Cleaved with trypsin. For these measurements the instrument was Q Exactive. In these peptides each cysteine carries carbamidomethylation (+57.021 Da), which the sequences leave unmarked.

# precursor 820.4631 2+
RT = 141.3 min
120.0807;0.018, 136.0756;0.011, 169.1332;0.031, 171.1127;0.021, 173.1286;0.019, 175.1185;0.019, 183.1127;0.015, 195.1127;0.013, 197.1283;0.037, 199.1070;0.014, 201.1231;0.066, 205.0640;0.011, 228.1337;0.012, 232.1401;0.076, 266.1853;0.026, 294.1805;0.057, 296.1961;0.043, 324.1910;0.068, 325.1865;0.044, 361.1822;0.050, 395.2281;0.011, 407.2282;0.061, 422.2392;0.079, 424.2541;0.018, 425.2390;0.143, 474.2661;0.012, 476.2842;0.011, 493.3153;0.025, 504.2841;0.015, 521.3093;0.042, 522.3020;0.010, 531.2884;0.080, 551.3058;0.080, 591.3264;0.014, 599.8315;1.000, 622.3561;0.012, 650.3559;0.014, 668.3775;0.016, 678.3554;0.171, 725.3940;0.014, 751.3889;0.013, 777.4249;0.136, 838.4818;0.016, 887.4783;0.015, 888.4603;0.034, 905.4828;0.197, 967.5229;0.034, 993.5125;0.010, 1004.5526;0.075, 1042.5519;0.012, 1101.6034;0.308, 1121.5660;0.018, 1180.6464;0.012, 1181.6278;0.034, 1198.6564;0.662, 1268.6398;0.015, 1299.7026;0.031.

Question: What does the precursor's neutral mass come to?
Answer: A neutral mass of 1638.912 Da follows from (m/z − 1.00728) × 2.

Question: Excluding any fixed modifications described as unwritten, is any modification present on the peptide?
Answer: Modifications to report: none.

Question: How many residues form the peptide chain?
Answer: Number of residues: 15.

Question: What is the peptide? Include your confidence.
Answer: QLVTPPVQVFGIEGR, probability 99%

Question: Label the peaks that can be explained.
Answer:
599.8315 → y(11)(2+)
1198.6564 → y(11)
1101.6034 → y(10)
905.4828 → y(8)
678.3554 → y(6)
425.2390 → b(4)-NH3
777.4249 → y(7)
531.2884 → y(5)
551.3058 → y(10)(2+)
422.2392 → internal PPVQ
232.1401 → y(2)
1004.5526 → y(9)
324.1910 → b(3)-NH3
201.1231 → internal VT
294.1805 → internal PPV
361.1822 → y(3)
325.1865 → internal PVQ
521.3093 → b(5)-H2O
197.1283 → internal PV
1181.6278 → y(11)-NH3
888.4603 → y(8)-NH3
169.1332 → internal PV-CO
1299.7026 → y(12)
171.1127 → internal GI
175.1185 → y(1)
173.1286 → internal VT-CO
424.2541 → b(4)-H2O
120.0807 → F immonium
668.3775 → internal PPVQVF
183.1127 → internal VT-H2O
887.4783 → y(8)-H2O
650.3559 → y(12)(2+)
199.1070 → internal TP
195.1127 → internal PP
228.1337 → internal VQ
1180.6464 → y(11)-H2O
474.2661 → y(4)
395.2281 → internal VTPP

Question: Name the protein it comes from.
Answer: Oligomycin sensitivity conferral protein (MEDL_12134, A0A8S3QNZ0), residues 21 to 35.

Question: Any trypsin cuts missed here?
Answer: None.

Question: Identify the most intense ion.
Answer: mz=599.8315; ion=y(11)(2+); description=the last 11 residues (PPVQVFGIEGR), charge 2+